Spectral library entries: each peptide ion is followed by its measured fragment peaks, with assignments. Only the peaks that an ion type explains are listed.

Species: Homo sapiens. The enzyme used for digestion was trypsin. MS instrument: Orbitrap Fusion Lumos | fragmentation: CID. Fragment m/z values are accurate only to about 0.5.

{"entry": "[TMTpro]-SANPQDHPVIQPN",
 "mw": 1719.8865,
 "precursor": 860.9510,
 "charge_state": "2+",
 "m_z": [358.3, 576.6, 577.4, 578.4, 626.3, 667.4, 682.8, 804.5, 917.4, 1054.6, 1363.7],
 "int": [5, 10, 19, 7, 63, 20, 100, 19, 17, 30, 6],
 "label": ["y3", "b8 2+", "b3", "b3 M+1", "b9 2+", "y6", "b10 2+", "y7", "b6", "b7", "b10"]}
ID confidence: 0.99

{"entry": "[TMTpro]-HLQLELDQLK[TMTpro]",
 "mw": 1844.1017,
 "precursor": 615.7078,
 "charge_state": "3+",
 "m_z": [342.4, 398.8, 451.4, 452.3, 463.4, 520.0, 564.5, 577.4, 609.9, 641.5, 683.4, 692.5, 698.0, 807.5, 920.7],
 "int": [3, 5, 66, 9, 26, 20, 31, 29, 16, 60, 3, 7, 100, 10, 3],
 "label": ["b3 2+", "b4 2+", "y1", "y1 M+1", "b5 2+", "b6 2+", "y2", "b7 2+", "parent-H2O 3+", "b8 2+", "b3", "y3", "b9 2+", "y4", "y5"]}
ID confidence: 0.99

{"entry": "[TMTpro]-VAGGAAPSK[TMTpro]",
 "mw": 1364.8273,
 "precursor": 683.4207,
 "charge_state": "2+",
 "m_z": [376.4, 404.4, 451.4, 475.4, 589.4, 635.4, 660.4, 674.4, 706.4, 731.5, 777.3, 891.4, 962.6],
 "int": [12, 53, 12, 27, 11, 100, 35, 32, 28, 89, 14, 26, 71],
 "label": ["a1", "b1", "y1", "b2", "b4", "y3", "b5", "parent-H2O 2+", "y4", "b6", "y5", "y7", "y8"]}
ID confidence: 0.99